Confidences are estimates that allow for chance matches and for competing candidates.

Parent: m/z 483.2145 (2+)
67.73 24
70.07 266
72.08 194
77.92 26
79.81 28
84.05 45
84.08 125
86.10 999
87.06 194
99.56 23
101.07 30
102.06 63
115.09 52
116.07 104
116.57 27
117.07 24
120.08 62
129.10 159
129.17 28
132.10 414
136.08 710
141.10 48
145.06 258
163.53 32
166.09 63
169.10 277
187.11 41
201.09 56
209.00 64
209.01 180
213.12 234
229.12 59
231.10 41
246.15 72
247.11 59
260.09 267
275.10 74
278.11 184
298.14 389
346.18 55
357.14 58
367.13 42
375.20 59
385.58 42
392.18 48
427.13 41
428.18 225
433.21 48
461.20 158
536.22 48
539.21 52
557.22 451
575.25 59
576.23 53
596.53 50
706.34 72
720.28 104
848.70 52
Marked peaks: 86.10 is immonium L/I, 136.08 is immonium Y, 557.22 is b(6), 132.10 is y(1), 298.14 is int. PAE, 169.10 is int. PA, 260.09 is b(3), 70.07 is immonium P, 145.06 is b(2), 428.18 is b(5), 87.06 is immonium N, 278.11 is int. YN, 461.20 is int. PAEY, 720.28 is b(7), 246.15 is y(2), 706.34 is y(6), 102.06 is immonium E, 575.25 is int. PAEYN, 229.12 is y(2)-NH3, 357.14 is b(4), 201.09 is int. AE, 539.21 is b(6)-H2O, 141.10 is int. PA-CO, 392.18 is y(3)-NH3, 84.05 is immonium E-H2O, 117.07 is a(2)
Sequence: SGDPAEYNL (very strong)
Modified residues: none
Chemical formula: C41H60N10O17
Precursor error: +0.7 ppm
Explained intensity: 72%
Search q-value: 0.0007
Protein: Prelamin-A/C (LMNA, P02545)
Residues: 573-581
Species: Homo sapiens
Measured neutral mass: 964.414 Da

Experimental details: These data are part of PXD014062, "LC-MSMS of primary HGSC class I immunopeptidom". Sample: Homo sapiens. Conditions of this sample: material: ovarian tumor tissue; clinical group: high-grade serous ovarian carcinoma; extract: MHC class I immunoprecipitated peptides (W6/32). Take into account that no protease digestion was applied to these peptides. The mass spectrometer was Q Exactive HF.